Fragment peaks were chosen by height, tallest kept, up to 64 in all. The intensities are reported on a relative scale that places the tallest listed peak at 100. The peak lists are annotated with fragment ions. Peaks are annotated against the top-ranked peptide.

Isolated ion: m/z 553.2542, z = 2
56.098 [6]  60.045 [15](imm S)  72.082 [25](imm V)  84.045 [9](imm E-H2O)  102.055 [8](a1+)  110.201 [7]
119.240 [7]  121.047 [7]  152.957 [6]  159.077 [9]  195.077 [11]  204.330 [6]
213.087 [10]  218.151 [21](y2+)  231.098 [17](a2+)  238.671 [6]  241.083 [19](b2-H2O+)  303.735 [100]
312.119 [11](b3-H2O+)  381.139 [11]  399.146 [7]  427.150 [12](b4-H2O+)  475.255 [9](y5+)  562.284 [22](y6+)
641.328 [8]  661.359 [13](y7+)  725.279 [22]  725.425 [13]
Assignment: EEADVSAADAK - 90%
Modified residues: none
Chemical formula: C44H72N12O21
Calculated mass: 1104.4935 Da
Error: +0.3 ppm
Matched intensity: 44%
From protein: Acetate kinase (ackA, A0A3F3GYV1)
Location: 377-387
Protein's organism: Fructobacillus tropaeoli
Order not shown by the fragments: E1-D4, A7-D9, A10-K11

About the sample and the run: The biological material was derived from Fructobacillus tropaeoli. Recorded for this sample: strain: CRL 2034; material: cell-free extract; medium: MRSf; time: 24 h growth; extract: size-exclusion chromatography selenium peak fraction, trypsin digest. Protease for the digest: trypsin. Recorded with HCD fragmentation (instrument: Q Exactive HF).